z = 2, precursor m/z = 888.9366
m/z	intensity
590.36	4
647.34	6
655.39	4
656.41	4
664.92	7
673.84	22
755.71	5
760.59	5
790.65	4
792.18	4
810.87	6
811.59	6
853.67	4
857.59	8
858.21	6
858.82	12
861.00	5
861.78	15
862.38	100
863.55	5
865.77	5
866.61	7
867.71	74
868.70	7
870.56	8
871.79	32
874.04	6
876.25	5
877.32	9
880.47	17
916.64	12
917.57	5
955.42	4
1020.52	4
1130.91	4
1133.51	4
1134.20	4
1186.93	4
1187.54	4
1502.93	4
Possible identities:
1. [Carbamyl]-IC[Carbamidomethyl]DQWDRLGTLTQK, probability 90%
Calculated mass: 1775.8625 Da
Precursor error: -2.1 ppm
Explained intensity: 15%
Bonds covered: 7 of 13
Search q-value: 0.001
Protein match: Alpha-actinin-2 (Actn2, Q9JI91)
Stretches of unproven order: C2-D3, Q4-D6, T10-T12, Q13-K14
Fragment annotation:
  590.36 y5
  647.34 y6
  673.84 y11++
  760.59 y7
  810.87 y13++
  916.64 y8
  917.57 y8 isotope
  1187.54 b9
  1502.93 b12

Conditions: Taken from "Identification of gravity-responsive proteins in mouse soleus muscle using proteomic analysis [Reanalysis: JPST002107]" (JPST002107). Sample origin: Mus musculus. The proteins underwent trypsin digestion. MS instrument: LTQ Orbitrap Elite | fragmentation: CID. MS2 resolution: low (0.5 m/z tolerance).